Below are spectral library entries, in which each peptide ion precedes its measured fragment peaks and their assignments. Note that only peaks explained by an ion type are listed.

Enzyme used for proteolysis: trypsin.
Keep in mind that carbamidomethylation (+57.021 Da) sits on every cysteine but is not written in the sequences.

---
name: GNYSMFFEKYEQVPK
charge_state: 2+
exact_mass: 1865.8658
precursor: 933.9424
msms:
  129.102: 34  # y1-H2O
  130.086: 7  # y1-NH3
  136.076: 26  # immonium Y
  147.113: 18  # y1
  172.072: 14  # b2
  226.155: 21  # y2-H2O
  244.165: 100  # y2
  335.135: 9  # b3
  343.233: 7  # y3
  404.156: 7  # b4-H2O
  405.143: 5  # b4-NH3
  422.164: 9  # b4
  471.292: 5  # y4
  535.200: 5  # b5-H2O
  763.399: 10  # y6
  766.873: 6  # y12++
  848.405: 5  # y13++
  891.500: 9  # y7
  925.432: 9  # parent-NH3++
  1020.533: 10  # y8
  1167.595: 16  # y9
  1267.550: 7  # b10
  1314.677: 14  # y10
  1396.568: 7  # b11
  1445.696: 6  # y11
  1524.636: 9  # b12
  1532.741: 5  # y12
Estimated confidence: firm, 99%

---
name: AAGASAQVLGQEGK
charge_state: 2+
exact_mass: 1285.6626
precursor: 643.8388
msms:
  101.071: 9  # immonium Q
  115.087: 31  # a2
  129.066: 10  # int(AG)
  129.102: 49  # y1-H2O
  130.086: 11  # y1-NH3
  143.081: 41  # b2
  147.113: 21  # y1
  159.076: 7  # int(AS)
  187.107: 8  # y2-NH3
  198.087: 7  # int(GAS-H2O)
  200.103: 100  # b3
  204.134: 28  # y2
  216.098: 11  # int(GAS)
  243.145: 41  # a4
  269.124: 29  # int(SAQ-H2O)
  271.140: 28  # b4
  287.136: 17  # int(SAQ)
  299.172: 7  # int(AQV)
  315.167: 10  # y3-H2O
  330.175: 7  # a5
  333.175: 16  # y3
  340.162: 26  # b5-H2O
  358.171: 13  # b5
  411.197: 11  # b6-H2O
  429.207: 8  # b6
  461.236: 8  # y4
  518.256: 79  # y5
  631.340: 68  # y6
  656.334: 10  # b8
  730.409: 50  # y7
  841.448: 20  # y8-NH3
  858.469: 37  # y8
  929.508: 42  # y9
  999.515: 7  # y10-NH3
  1016.536: 64  # y10
  1087.566: 7  # y11
  1144.596: 21  # y12
Estimated confidence: firm, 99%

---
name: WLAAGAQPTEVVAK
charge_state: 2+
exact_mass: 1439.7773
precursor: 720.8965
msms:
  101.071: 8  # immonium Q
  102.055: 10  # immonium E
  129.102: 33  # y1-H2O
  147.112: 17  # y1
  159.091: 26  # immonium W
  218.150: 10  # y2
  226.118: 7  # int(QP)
  272.175: 100  # a2
  300.170: 56  # b2
  371.207: 34  # b3
  416.285: 7  # y4
  427.218: 10  # int(PTEV)
  526.287: 7  # int(PTEVV)
  743.429: 52  # y7
  854.461: 15  # y8-NH3
  871.484: 8  # y8
  942.523: 9  # y9
  999.542: 38  # y10
  1070.582: 28  # y11
  1141.620: 60  # y12
Estimated confidence: firm, 99%

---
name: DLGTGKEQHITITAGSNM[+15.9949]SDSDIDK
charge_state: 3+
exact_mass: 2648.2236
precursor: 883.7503
msms:
  201.124: 81  # a2
  229.117: 14  # b2
  262.138: 32  # y2
  286.138: 21  # b3
  375.224: 10  # y3
  483.737: 100  # b9++
  540.275: 53  # b10++
  577.279: 26  # y5
  581.790: 57  # b11-H2O++
  590.799: 67  # b11++
  638.340: 30  # b12-H2O++
  647.344: 10  # b12++
  647.846: 14  # b12++ 13C
  688.857: 39  # b13-H2O++
  697.858: 22  # b13++
  701.340: 14  # b7
  724.379: 8  # b14-H2O++
  724.880: 8  # b14-NH3++
  779.335: 23  # y7
  829.402: 11  # b8
  862.409: 11  # parent-CH4SO+++
  877.748: 11  # parent-H2O+++
  926.365: 10  # y8
  966.462: 52  # b9
  1040.414: 13  # y9
  1079.545: 22  # b10
  1120.474: 43  # y11-CH4SO
  1127.438: 22  # y10
  1180.584: 12  # b11
  1184.478: 93  # y11
  1255.517: 51  # y12
  1356.561: 79  # y13
  1465.774: 8  # b14
  1469.647: 14  # y14
  1506.679: 10  # y15-CH4SO
  1570.707: 55  # y15
Estimated confidence: firm, 99%